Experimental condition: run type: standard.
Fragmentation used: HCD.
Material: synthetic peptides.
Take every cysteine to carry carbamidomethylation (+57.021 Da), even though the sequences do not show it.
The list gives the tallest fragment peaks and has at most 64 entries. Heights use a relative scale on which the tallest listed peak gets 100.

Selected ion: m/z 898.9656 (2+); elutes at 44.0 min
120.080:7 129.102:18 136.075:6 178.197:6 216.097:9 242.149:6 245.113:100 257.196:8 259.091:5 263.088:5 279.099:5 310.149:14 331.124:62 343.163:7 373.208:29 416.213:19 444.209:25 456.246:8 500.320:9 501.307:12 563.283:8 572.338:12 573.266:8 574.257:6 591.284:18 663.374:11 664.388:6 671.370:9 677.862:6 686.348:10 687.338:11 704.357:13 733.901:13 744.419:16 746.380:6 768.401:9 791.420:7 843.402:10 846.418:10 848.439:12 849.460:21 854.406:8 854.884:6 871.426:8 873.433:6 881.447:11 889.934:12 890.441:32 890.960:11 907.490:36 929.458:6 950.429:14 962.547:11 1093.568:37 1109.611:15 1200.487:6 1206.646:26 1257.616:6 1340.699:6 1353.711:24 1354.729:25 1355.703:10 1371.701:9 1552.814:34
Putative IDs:
#1 TNDIFLWYTAAKKPE, 99%
Modifications: none
Elemental formula: C85H125N19O24
Calculated monoisotopic mass: 1795.9145 Da
Cleavages seen: 12 of 14
Observed mass: 1795.917 Da
Residues whose order the peaks leave open: T9-A10, P14-E15
Peak labels:
- 120.080: imm F
- 136.075: imm Y
- 216.097: b2
- 245.113: y2
- 257.196: int. KK
- 331.124: b3
- 343.163: int. NDI
- 373.208: y3
- 416.213: a4
- 444.209: b4
- 501.307: y4
- 563.283: a5
- 572.338: y5
- 573.266: b5-H2O
- 574.257: b5-NH3
- 591.284: b5
- 686.348: b6-H2O
- 687.338: b6-NH3
- 704.357: b6
- 733.901: y12 2+
- 744.419: y7
- 768.401: b13-NH3 2+
- 791.420: y13 2+
- 848.439: y14 2+
- 890.441: b7
- 907.490: y8
- 1093.568: y9
- 1206.646: y10
- 1353.711: y11
- 1552.814: b13